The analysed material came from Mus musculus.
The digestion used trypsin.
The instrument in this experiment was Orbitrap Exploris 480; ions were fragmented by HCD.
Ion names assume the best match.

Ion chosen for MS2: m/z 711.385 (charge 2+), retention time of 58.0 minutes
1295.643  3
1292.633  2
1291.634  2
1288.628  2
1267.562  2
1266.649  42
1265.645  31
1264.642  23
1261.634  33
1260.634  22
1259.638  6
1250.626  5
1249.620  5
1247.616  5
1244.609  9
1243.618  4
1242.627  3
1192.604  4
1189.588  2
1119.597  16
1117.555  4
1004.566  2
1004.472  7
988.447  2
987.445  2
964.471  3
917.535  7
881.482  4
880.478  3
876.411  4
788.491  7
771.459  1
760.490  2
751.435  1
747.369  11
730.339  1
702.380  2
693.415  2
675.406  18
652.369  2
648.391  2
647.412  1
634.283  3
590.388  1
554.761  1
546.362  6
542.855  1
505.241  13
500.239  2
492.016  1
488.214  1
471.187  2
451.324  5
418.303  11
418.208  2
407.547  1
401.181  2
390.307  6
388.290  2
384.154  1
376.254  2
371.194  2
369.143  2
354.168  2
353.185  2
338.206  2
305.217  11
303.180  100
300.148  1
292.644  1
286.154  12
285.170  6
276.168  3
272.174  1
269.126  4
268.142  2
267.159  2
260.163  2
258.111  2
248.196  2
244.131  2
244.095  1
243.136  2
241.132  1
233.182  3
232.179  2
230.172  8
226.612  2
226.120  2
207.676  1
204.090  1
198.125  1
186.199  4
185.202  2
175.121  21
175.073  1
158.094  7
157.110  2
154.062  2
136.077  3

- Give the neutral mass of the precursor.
  The value is 1420.755 Da, the product of (m/z − 1.00728) and 2.

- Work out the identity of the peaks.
  175.121	y1 +R
303.180	y2 +Q
418.208	y3 +D
505.241	y4 +S
634.283	y5 +E
747.369	y6 +L
876.411	y7 +E
1004.472	y8 +Q
418.303	b1 +[TMTpro]-L
546.362	b2 +Q
675.406	b3 +E
788.491	b4 +L
917.535	b5 +E
1004.566	b6 +S
1119.597	b7 +D
157.110	y1-H2O
158.094	y1-NH3
285.170	y2-H2O
286.154	y2-NH3
401.181	y3-NH3
488.214	y4-NH3
730.339	y6-NH3
987.445	y8-NH3
771.459	b4-NH3
390.307	a1
647.412	a3
760.490	a4
702.380	precursor-H2O++
243.136	internal EL
244.095	internal DQ
258.111	internal QE
353.185	internal QEL-H2O
371.194	internal QEL
500.239	internal QELE
305.217	intact tag

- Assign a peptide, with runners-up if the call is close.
  1) [TMTpro]-LQELESDQR (99%)

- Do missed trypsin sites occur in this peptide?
  The peptide contains none.

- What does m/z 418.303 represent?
  mz=418.303; ion=b1; description=the first residue (L), charge 1+